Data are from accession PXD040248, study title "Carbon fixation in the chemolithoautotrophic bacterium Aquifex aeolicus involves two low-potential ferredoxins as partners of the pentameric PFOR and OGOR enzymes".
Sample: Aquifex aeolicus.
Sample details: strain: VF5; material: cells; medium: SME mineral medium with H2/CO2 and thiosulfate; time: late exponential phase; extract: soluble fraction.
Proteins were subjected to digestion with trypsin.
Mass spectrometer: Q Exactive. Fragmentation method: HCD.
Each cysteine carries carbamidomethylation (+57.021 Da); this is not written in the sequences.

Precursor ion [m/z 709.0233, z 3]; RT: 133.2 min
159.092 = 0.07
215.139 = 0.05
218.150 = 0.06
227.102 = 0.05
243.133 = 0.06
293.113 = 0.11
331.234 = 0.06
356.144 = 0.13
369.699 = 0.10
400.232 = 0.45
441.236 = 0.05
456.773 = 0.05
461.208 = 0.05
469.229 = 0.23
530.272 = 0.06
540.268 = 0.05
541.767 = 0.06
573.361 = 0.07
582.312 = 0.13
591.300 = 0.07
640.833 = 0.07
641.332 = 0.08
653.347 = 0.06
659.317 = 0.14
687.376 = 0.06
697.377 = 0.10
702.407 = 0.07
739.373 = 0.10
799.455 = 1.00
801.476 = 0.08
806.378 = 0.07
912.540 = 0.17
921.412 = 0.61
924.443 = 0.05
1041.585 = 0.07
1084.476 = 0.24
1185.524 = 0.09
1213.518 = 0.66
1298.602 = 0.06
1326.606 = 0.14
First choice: MRIEEFDYELPEELIAK (confident)
PTMs: none; Calculated monoisotopic mass: 2124.0449 Da; Share of listed intensity explained: 84%; Backbone bonds with an ion: 11 of 16; Protein: S-adenosylmethionine:tRNA ribosyltransferase-isomerase (queA, O67043); Residues: 1-17; Species: Aquifex aeolicus
Ion assignments:
159.092 = 0.07 <unassigned>
215.139 = 0.05 <internal IE-CO>
218.150 = 0.06 <y2>
227.102 = 0.05 <internal PE>
243.133 = 0.06 <internal IE>
293.113 = 0.11 <internal YE>
331.234 = 0.06 <y3>
356.144 = 0.13 <internal PEE>
369.699 = 0.10 <unassigned>
400.232 = 0.45 <y7 2+>
441.236 = 0.05 <unassigned>
456.773 = 0.05 <y8 2+>
461.208 = 0.05 <b7 2+>
469.229 = 0.23 <internal ELPE>
530.272 = 0.06 <b4>
540.268 = 0.05 <unassigned>
541.767 = 0.06 <unassigned>
573.361 = 0.07 <y5>
582.312 = 0.13 <internal PEELI>
591.300 = 0.07 <unassigned>
640.833 = 0.07 <unassigned>
641.332 = 0.08 <unassigned>
653.347 = 0.06 <internal PEELIA>
659.317 = 0.14 <b5>
687.376 = 0.06 <unassigned>
697.377 = 0.10 <unassigned>
702.407 = 0.07 <y6>
739.373 = 0.10 <unassigned>
799.455 = 1.00 <y7>
801.476 = 0.08 <unassigned>
806.378 = 0.07 <b6>
912.540 = 0.17 <y8>
921.412 = 0.61 <b7>
924.443 = 0.05 <unassigned>
1041.585 = 0.07 <y9>
1084.476 = 0.24 <b8>
1185.524 = 0.09 <a9>
1213.518 = 0.66 <b9>
1298.602 = 0.06 <a10>
1326.606 = 0.14 <b10>